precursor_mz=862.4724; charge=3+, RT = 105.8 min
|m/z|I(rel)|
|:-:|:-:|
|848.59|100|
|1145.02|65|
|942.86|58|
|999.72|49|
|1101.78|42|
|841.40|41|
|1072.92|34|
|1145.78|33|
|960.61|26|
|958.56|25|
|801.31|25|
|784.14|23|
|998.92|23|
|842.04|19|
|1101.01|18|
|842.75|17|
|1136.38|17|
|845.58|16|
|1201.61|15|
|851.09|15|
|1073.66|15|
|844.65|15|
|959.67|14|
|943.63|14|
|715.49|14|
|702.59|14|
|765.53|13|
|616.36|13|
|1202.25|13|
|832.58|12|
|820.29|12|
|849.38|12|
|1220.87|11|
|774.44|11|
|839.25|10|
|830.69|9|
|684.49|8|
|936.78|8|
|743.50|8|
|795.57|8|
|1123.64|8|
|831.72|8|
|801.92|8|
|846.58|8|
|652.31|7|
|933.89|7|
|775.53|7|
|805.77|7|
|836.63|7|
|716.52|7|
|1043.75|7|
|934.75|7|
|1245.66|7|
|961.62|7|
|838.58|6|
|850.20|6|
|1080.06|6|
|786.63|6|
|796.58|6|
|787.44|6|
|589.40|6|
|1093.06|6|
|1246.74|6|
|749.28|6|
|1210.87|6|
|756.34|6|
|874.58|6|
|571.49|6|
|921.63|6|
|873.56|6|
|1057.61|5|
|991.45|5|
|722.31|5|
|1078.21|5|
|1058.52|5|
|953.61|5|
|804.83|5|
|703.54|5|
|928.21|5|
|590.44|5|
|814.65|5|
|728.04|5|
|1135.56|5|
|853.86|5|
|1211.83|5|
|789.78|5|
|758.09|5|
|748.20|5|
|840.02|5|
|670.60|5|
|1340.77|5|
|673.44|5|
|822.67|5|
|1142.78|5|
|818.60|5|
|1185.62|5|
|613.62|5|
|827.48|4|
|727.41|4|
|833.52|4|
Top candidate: ALLSGFLK[Carbamyl]PRVDSTVNEVNAGGVAK
Match confidence: probable
Chemical formula: C113H189N33O36 | Calculated monoisotopic mass: 2584.3973 Da | Intensity explained: 33% | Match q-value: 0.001 | From protein: D-3-phosphoglycerate dehydrogenase (serA, P35136) | Position in protein: 366-390 | Measured neutral mass: 2584.395 Da
Peaks accounted for:
ion	m/z
y22++	1145.02
y18++	942.86
y20++	1072.92
y10+	958.56
y23+++	801.31
y19++	998.92
y21++	1101.01
a8+	845.58
y23++	1201.61
y9+	844.65
y10+ isotope	959.67
y8+	715.49
b7+	702.59
y7+	616.36
y24+++	839.25
b7-H2O+	684.49
y8+ isotope	716.52
y13+	1245.66
b6+	589.40
y13+ isotope	1246.74
b8+	873.56
y11+	1057.61
b7+ isotope	703.54
b12+	1340.77

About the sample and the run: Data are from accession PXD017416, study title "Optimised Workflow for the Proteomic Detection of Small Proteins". The sample was prepared from Bacillus subtilis subsp. subtilis str. 168. Sample conditions: strain: 168 trp+; material: cells; extract: Lys-C digest; method: LTQ Orbitrap Elite, CID. Spectra were acquired by CID fragmentation. MS2 resolution: low (0.5 m/z tolerance).